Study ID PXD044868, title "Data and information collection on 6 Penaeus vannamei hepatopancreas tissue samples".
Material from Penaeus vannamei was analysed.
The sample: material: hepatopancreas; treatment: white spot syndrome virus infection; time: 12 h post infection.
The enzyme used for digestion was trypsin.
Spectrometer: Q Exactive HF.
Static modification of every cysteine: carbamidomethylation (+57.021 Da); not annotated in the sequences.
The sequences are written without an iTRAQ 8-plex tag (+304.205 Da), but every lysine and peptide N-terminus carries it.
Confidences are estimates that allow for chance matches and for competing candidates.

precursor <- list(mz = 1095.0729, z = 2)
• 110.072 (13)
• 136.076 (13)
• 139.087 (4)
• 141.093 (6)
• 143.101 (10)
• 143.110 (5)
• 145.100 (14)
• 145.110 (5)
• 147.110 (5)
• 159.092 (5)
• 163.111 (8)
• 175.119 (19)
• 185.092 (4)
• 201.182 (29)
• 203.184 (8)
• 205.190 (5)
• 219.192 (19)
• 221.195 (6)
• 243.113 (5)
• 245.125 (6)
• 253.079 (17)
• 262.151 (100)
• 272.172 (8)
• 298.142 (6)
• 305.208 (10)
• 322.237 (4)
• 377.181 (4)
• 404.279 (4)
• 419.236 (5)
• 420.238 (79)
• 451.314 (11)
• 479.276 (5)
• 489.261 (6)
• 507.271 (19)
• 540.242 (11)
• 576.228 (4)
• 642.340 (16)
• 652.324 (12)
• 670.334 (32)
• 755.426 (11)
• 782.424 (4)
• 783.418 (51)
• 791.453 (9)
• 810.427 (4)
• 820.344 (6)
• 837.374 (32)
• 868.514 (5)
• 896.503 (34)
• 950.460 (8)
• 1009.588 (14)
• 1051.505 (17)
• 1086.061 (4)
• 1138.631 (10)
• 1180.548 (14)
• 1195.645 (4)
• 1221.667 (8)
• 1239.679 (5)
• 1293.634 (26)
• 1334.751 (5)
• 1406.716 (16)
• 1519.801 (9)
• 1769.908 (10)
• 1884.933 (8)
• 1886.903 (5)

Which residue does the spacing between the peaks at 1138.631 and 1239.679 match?
The step is 101.048; threonine (T) has residue mass 101.048 and matches it.

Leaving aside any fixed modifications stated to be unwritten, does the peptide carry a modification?
No, there is none to report.

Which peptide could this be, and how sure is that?
DSYLILETLPAEYDSR
Est. probability: 0.99
Alternative assignments: nothing close

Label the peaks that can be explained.
ion	m/z
immonium Y	136.076
y1	175.119
y2-NH3	245.125
y2	262.151
internal PAE	298.142
y3	377.181
b1	420.238
a2	479.276
b2-H2O	489.261
b2	507.271
y4	540.242
internal PAEYD	576.228
a3	642.340
b3-H2O	652.324
b3	670.334
a4	755.426
b4	783.418
y7-NH3	820.344
y7	837.374
a5	868.514
b5	896.503
y8	950.460
b6	1009.588
y9	1051.505
precursor-H2O++	1086.061
b7	1138.631
y10	1180.548
b8-H2O	1221.667
b8	1239.679
y11	1293.634
b9-H2O	1334.751
y12	1406.716
y13	1519.801
y15	1769.908

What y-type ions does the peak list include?
y1, y2, y3, y4, y7, y8, y9, y10, y11, y12, y13 and y15.

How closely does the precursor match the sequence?
The error is +4.8 ppm, given a calculated m/z of 1095.0676.

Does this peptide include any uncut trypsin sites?
The peptide contains none.

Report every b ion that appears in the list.
b1, b2, b3, b4, b5, b6, b7 and b8.